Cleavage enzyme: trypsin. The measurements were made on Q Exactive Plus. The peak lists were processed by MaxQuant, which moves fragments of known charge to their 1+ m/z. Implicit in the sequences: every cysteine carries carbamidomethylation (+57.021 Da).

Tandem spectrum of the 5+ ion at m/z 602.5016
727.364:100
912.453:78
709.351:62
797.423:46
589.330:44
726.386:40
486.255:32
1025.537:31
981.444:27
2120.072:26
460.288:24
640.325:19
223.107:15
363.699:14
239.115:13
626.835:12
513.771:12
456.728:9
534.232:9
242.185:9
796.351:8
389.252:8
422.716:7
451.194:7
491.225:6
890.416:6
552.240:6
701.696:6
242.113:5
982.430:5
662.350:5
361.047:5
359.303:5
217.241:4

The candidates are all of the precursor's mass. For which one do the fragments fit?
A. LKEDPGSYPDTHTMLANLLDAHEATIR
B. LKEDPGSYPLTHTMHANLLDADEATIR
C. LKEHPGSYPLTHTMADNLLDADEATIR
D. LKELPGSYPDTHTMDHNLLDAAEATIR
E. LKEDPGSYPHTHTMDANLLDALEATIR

A fits best. Ion types: b and y; matched: 16 for A, 8 for B, 8 for C, 5 for D and 8 for E.

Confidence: 99%
Assignments: 239.115 = int(TH), 242.113 = int(PGS), 242.185 = b2, 363.699 = y6(2+), 389.252 = y3, 451.194 = int(PDTH), 456.728 = y8(2+), 460.288 = y4, 486.255 = b4, 552.240 = int(PDTHT), 589.330 = y5, 626.835 = y11(2+), 640.325 = b6, 662.350 = y12(2+), 709.351 = b7-H2O, 726.386 = y6, 727.364 = b7, 797.423 = y7, 890.416 = b8, 912.453 = y8, 1025.537 = y9